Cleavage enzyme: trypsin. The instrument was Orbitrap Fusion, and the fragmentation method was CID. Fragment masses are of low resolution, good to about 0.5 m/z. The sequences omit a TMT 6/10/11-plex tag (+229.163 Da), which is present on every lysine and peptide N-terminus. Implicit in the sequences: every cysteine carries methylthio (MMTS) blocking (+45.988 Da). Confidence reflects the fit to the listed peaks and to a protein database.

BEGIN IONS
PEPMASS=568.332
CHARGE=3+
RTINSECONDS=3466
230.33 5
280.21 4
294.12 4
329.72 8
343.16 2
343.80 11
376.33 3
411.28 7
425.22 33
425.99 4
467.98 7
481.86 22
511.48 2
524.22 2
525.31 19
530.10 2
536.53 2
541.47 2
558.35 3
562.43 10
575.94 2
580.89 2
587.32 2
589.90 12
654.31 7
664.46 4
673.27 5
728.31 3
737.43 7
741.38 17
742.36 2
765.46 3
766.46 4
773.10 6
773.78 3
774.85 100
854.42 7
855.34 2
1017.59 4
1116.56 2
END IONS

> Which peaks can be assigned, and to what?
343.80: b2++, 376.33: y1, 425.22: b3++, 481.86: b4++, 525.31: y2, 562.43: precursor-H2O+++, 589.90: b6++, 654.31: y3, 664.46: b7++, 741.38: y4, 742.36: y4 isotope, 854.42: y5, 855.34: y5 isotope, 1017.59: y6, 1116.56: y7

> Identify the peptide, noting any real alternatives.
1) KVYLSECK - near certain, 99%

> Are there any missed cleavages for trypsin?
The peptide has 1, after K1.

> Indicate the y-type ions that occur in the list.
y1, y2, y3, y4, y5, y6 and y7.